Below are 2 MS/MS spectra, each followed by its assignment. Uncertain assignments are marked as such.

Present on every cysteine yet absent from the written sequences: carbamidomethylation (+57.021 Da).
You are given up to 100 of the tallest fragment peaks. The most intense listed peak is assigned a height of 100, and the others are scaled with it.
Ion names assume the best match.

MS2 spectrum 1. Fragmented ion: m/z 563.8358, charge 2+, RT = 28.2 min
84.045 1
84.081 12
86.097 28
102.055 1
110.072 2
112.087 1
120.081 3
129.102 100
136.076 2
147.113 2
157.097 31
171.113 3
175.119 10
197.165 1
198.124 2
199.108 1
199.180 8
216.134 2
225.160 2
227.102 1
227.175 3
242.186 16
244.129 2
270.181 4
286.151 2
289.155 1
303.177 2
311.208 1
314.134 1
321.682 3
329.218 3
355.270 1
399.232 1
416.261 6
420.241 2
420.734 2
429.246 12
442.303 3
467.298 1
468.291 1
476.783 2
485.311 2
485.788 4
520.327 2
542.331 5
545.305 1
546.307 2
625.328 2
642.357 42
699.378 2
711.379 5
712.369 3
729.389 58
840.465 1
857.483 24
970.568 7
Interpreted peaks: 84.045 is E-H2O immonium | 84.081 is K-NH3 immonium | 86.097 is L/I immonium | 102.055 is E immonium | 112.087 is R-NH3 immonium | 129.102 is a1 | 157.097 is b1 | 175.119 is y1 | 198.124 is KS-H2O internal | 199.108 is PE-CO internal | 216.134 is KS internal | 227.102 is PE internal | 242.186 is a2 | 270.181 is b2 | 286.151 is y2-NH3 | 303.177 is y2 | 311.208 is LKS-H2O internal | 314.134 is SPE internal | 321.682 is y5^2 | 329.218 is LKS internal | 399.232 is y3-NH3 | 416.261 is y3 | 420.241 is y7-H2O^2 | 420.734 is y7-NH3^2 | 429.246 is y7^2 | 467.298 is b4-H2O | 485.311 is b4 | 485.788 is y8^2 | 545.305 is y4 | 625.328 is y5-NH3 | 642.357 is y5 | 711.379 is y6-H2O | 712.369 is y6-NH3 | 729.389 is y6 | 840.465 is y7-NH3 | 857.483 is y7 | 970.568 is y8
Best hit: [Carbamyl]-ILKSPEIQR
Posterior probability: 90%
Formula: C49H87N15O15
Matched intensity: 89%
Cleavages seen: 8 of 8
Measured neutral mass: 1125.657 Da
Order taken from the database: none

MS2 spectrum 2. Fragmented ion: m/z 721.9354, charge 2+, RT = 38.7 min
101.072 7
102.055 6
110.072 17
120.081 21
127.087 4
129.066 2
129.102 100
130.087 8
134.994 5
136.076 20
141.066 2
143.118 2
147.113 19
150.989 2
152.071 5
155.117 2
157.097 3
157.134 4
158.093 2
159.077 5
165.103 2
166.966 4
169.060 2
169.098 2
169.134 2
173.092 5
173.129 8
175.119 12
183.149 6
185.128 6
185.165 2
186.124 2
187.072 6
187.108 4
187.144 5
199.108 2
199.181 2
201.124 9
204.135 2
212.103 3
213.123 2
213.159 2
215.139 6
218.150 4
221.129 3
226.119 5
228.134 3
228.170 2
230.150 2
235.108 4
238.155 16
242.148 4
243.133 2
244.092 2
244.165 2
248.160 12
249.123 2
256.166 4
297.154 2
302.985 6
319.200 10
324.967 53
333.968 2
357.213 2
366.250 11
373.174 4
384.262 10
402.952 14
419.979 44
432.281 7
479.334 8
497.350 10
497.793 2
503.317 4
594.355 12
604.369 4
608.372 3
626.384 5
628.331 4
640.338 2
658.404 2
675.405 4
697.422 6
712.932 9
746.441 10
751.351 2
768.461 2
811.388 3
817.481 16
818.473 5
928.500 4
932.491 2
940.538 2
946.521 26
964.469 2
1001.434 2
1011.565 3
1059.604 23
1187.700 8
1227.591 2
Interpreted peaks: 102.055 is E immonium | 129.102 is y1-H2O | 130.087 is y1-NH3 | 147.113 is y1 | 228.170 is a2 | 230.150 is y2-H2O | 238.155 is b2-H2O | 248.160 is y2 | 256.166 is b2 | 319.200 is y3 | 357.213 is ATAL internal | 366.250 is b3-H2O | 384.262 is b3 | 432.281 is y4 | 479.334 is b4-H2O | 497.350 is b4 | 503.317 is y5 | 594.355 is y12^2 | 604.369 is y6 | 608.372 is b5-H2O | 626.384 is b5 | 658.404 is y13^2 | 675.405 is y7 | 697.422 is b6 | 712.932 is prec-H2O^2 | 746.441 is y8 | 768.461 is b7 | 817.481 is y9 | 928.500 is y10-H2O | 940.538 is b9 | 946.521 is y10 | 1059.604 is y11 | 1187.700 is y12
Best hit: [Formyl]-VKKLEAAATALATK
Posterior probability: 80%
Measured neutral mass: 1441.856 Da

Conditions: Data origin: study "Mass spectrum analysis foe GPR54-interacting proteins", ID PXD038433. Derived from Mus musculus. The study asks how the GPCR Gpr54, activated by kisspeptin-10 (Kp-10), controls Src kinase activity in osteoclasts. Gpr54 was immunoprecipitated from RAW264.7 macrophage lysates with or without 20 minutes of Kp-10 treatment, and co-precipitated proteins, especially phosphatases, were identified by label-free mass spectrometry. Anti-Gpr54 co-IP from RAW264.7 whole-cell lysates; on-bead urea/DTT/iodoacetamide, trypsin digestion; nanoLC C18 (15 cm MagicC18) 100 min acetonitrile gradient; Q Exactive data-dependent top-10 MS/MS; Proteome Discoverer label-free search. Recorded for this sample: strain: RAW264.7; material: macrophage cell line whole-cell lysate; time: 20 minutes; extract: anti-Gpr54 immunoprecipitation, on-bead tryptic digest. Proteins were cut into peptides with trypsin. MS instrument: Q Exactive | fragmentation: HCD.